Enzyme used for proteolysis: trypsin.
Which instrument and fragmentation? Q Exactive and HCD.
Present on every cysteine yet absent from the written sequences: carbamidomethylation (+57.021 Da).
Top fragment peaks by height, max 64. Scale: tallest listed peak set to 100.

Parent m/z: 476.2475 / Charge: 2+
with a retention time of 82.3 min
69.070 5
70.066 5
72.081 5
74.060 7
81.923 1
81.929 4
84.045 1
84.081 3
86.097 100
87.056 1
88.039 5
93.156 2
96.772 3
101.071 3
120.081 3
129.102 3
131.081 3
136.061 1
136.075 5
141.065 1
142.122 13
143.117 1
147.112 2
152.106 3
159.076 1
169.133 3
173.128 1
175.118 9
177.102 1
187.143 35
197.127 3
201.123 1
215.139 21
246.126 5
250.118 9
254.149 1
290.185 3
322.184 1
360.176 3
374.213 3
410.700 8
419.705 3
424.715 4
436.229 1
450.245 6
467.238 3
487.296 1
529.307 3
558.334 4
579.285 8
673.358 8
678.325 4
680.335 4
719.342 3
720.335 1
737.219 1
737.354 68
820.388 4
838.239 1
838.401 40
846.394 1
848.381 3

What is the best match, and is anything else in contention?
{"ITGTEQFR": 0.99}

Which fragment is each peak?
74.060  Imm-T
84.045  Imm-E-H2O
86.097  Imm-L/I
101.071  Imm-Q
120.081  Imm-F
131.081  int TG-CO
141.065  int TG-H2O
159.076  int TG
175.118  y1
187.143  a2
197.127  b2-H2O
215.139  b2
254.149  b3-H2O
322.184  y2
360.176  y6-H2O++
410.700  y7-H2O++
419.705  y7++
450.245  y3
467.238  precursor-H2O++
579.285  y4
680.335  y5
719.342  y6-H2O
720.335  y6-NH3
737.354  y6
820.388  y7-H2O
838.401  y7

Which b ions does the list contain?
b2.

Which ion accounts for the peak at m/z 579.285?
The annotation at m/z 579.285 is y4, which stands for the last 4 residues (EQFR), charge 1+.

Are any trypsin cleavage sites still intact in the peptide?
Zero missed sites.